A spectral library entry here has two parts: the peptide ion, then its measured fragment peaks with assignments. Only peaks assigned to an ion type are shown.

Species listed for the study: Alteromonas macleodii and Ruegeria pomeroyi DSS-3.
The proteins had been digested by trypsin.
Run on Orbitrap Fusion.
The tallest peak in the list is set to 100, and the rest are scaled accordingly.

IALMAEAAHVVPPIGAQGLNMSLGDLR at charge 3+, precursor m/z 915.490
• 157.133 (5) "a2"
• 158.092 (4) "y1-NH3"
• 175.119 (17) "y1"
• 183.149 (9) "int. PI-CO"
• 185.128 (14) "b2"
• 186.087 (5) "int. QG"
• 200.103 (4) "int. AQ"
• 201.087 (8) "int. AE"
• 211.144 (6) "int. PI"
• 217.136 (6) "int. LM-CO"
• 245.131 (7) "int. LM"
• 257.124 (4) "int. GAQ"
• 268.166 (4) "int. PIG"
• 285.156 (6) "int. GLN"
• 288.203 (76) "y2"
• 298.213 (9) "b3"
• 308.198 (12) "int. PPI"
• 314.147 (4) "int. GAQG"
• 365.218 (17) "int. PPIG"
• 436.256 (10) "int. PPIGA"
• 504.273 (5) "b10²⁺"
• 564.314 (19) "int. PPIGAQ"
• 573.337 (9) "y5"
• 660.368 (22) "y6"
• 700.376 (4) "b7"
• 771.407 (17) "b8"
• 791.407 (15) "y7"
• 811.424 (8) "y16-NH3²⁺"
• 819.935 (51) "y16²⁺"
• 820.436 (57) "y16²⁺ M+1"
• 880.470 (6) "a9"
• 888.431 (5) "y8-NH3"
• 905.450 (30) "y8"
• 908.464 (30) "b9"
• 1007.534 (38) "b10"
• 1018.533 (11) "y9"
• 1075.556 (42) "y10"
• 1078.605 (5) "a11"
• 1106.602 (100) "b11"
• 1186.584 (11) "y11-NH3"
• 1203.620 (14) "y11"
• 1314.655 (4) "y13-NH3"
• 1331.673 (20) "y13"
• 1444.753 (4) "y14"
• 1445.759 (4) "y14 M+1"
• 1638.857 (11) "y16"
Confidence: firm, 99%

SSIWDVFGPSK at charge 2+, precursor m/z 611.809
• 155.081 (6) "int. GP"
• 157.061 (6) "b2-H2O"
• 157.097 (3) "int. PS-CO"
• 159.092 (41) "imm. W"
• 173.128 (11) "int. SI-CO"
• 175.071 (15) "b2"
• 185.092 (4) "int. PS"
• 187.107 (3) "int. DV-CO"
• 201.123 (5) "int. SI"
• 215.103 (2) "int. DV"
• 216.133 (3) "y2-H2O"
• 234.145 (8) "y2"
• 242.114 (4) "int. GPS"
• 270.145 (32) "b3-H2O"
• 272.175 (9) "int. IW-CO"
• 288.156 (5) "b3"
• 300.172 (7) "int. IW"
• 302.114 (14) "int. WD"
• 313.187 (6) "y3-H2O"
• 331.197 (40) "y3"
• 370.209 (6) "y4-H2O"
• 388.219 (70) "y4"
• 401.181 (7) "int. WDV"
• 415.197 (7) "int. IWD"
• 419.191 (2) "int. DVFG"
• 459.722 (8) "y8-NH3²⁺"
• 474.237 (7) "b4"
• 517.279 (4) "y5-H2O"
• 535.287 (50) "y5"
• 634.356 (32) "y6"
• 731.371 (2) "y7-H2O"
• 749.382 (67) "y7"
• 917.449 (3) "y8-H2O"
• 935.461 (100) "y8"
• 1048.549 (9) "y9"
Confidence: firm, 99%

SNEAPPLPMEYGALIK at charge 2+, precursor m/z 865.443
• 169.097 (11) "int. AP"
• 173.092 (4) "int. EA-CO"
• 183.149 (10) "int. PL-CO"
• 185.056 (18) "b2-NH3"
• 185.128 (5) "int. AL"
• 195.112 (5) "int. PP"
• 201.087 (13) "int. EA"
• 202.082 (45) "b2"
• 211.144 (9) "int. PL"
• 242.149 (4) "int. GAL"
• 244.092 (5) "int. NE"
• 260.197 (8) "y2"
• 292.129 (4) "int. YGA"
• 297.119 (5) "int. NEA-H2O"
• 308.196 (17) "int. PPL"
• 313.113 (4) "b3-H2O"
• 314.098 (13) "b3-NH3"
• 315.128 (6) "int. NEA"
• 331.125 (44) "b3"
• 358.142 (8) "int. PME"
• 385.133 (15) "b4-NH3"
• 402.161 (9) "b4"
• 501.338 (5) "y5"
• 511.276 (9) "y9²⁺"
• 536.289 (4) "int. PPLPM"
• 616.338 (4) "y11²⁺"
• 649.263 (5) "int. PMEYGA"
• 664.408 (6) "y6"
• 664.867 (100) "y12²⁺"
• 1021.538 (47) "y9"
• 1134.622 (5) "y10"
• 1231.673 (25) "y11"
• 1328.727 (73) "y12"
• 1399.760 (4) "y13"
Confidence: firm, 99%

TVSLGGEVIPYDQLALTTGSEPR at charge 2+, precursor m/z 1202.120
• 173.128 (6) "a2"
• 175.119 (4) "y1"
• 187.071 (1) "int. GE"
• 201.123 (6) "b2"
• 244.093 (3) "int. DQ"
• 255.145 (1) "y2-NH3"
• 258.144 (1) "int. SLG"
• 270.144 (6) "b3-H2O"
• 272.171 (16) "y2"
• 286.138 (2) "int. GEV"
• 288.155 (4) "b3"
• 315.165 (2) "int. SLGG"
• 343.160 (6) "int. GGEV"
• 357.175 (2) "int. DQL"
• 376.150 (2) "int. PYD"
• 383.228 (3) "b4-H2O"
• 440.250 (2) "b5-H2O"
• 497.270 (3) "b6-H2O"
• 504.209 (2) "int. PYDQ"
• 515.281 (3) "b6"
• 545.266 (5) "y5"
• 616.328 (2) "a7"
• 617.296 (2) "int. PYDQL"
• 626.311 (12) "b7-H2O"
• 644.323 (8) "b7"
• 646.315 (4) "y6"
• 688.329 (2) "int. PYDQLA"
• 715.398 (2) "a8"
• 725.380 (9) "b8-H2O"
• 743.390 (6) "b8"
• 747.360 (8) "y7"
• 774.390 (1) "y14²⁺"
• 774.893 (1) "y14²⁺ M+1"
• 838.471 (3) "b9-H2O"
• 856.465 (2) "b9"
• 860.449 (5) "y8"
• 931.485 (6) "y9"
• 1044.573 (2) "y10"
• 1045.582 (2) "y10 M+1"
• 1155.604 (1) "y11-NH3"
• 1172.624 (10) "y11"
• 1287.641 (4) "y12"
• 1450.714 (2) "y13"
• 1529.759 (3) "y14-H2O"
• 1530.762 (4) "y14-H2O M+1"
• 1547.767 (100) "y14"
• 1660.856 (17) "y15"
• 1759.920 (6) "y16"
• 1760.920 (8) "y16 M+1"
• 1888.966 (1) "y17"
• 1946.000 (2) "y18"
• 1946.994 (2) "y18 M+1"
• 2003.031 (4) "b20"
Confidence: firm, 99%

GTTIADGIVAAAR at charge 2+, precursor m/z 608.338
• 158.093 (5) "y1-NH3"
• 175.119 (29) "y1"
• 214.119 (5) "int. AAA"
• 242.113 (49) "b3-H2O"
• 242.149 (28) "int. VAA"
• 246.156 (4) "y2"
• 260.123 (11) "b3"
• 286.140 (4) "int. DGI"
• 313.187 (7) "int. VAAA"
• 317.193 (4) "y3"
• 355.197 (8) "b4-H2O"
• 388.230 (9) "y4"
• 487.300 (13) "y5"
• 600.381 (5) "y6"
• 657.404 (34) "y7"
• 755.402 (5) "y8-NH3"
• 772.428 (74) "y8"
• 825.455 (5) "y9-H2O"
• 843.467 (100) "y9"
• 956.554 (8) "y10"
• 1057.603 (4) "y11"
Confidence: firm, 99%